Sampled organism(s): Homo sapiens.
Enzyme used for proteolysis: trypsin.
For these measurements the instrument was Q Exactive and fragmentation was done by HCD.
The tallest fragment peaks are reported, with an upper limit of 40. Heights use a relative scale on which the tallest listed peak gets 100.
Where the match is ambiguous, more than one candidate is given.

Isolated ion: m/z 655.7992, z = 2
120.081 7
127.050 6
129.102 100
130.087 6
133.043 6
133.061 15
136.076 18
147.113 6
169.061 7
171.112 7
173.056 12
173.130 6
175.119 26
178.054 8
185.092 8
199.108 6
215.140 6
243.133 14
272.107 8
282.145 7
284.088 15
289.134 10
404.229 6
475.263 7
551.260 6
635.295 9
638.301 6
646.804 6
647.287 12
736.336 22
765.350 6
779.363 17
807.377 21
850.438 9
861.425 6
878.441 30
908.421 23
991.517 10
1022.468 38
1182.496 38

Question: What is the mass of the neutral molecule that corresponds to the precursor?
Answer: Multiplying (m/z − 1.00728) by 2 gives a neutral mass of 1309.584 Da.

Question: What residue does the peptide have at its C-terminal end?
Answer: Residue: arginine (R).

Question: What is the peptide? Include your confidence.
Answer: KC[Carbamidomethyl]NTATC[Carbamidomethyl]ATQR (confidence 0.99)

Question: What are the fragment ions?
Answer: 175.119 (y_1) | 404.229 (y_3) | 475.263 (y_4) | 635.295 (y_5) | 736.336 (y_6) | 807.377 (y_7) | 908.421 (y_8) | 1022.468 (y_9) | 1182.496 (y_10) | 289.134 (b_2) | 272.107 (b_2-NH3) | 646.804 (precursor-H2O++) | 647.287 (precursor-NH3++) | 133.043 (imm C(cam))

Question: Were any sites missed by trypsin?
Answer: 1 missed, following K1.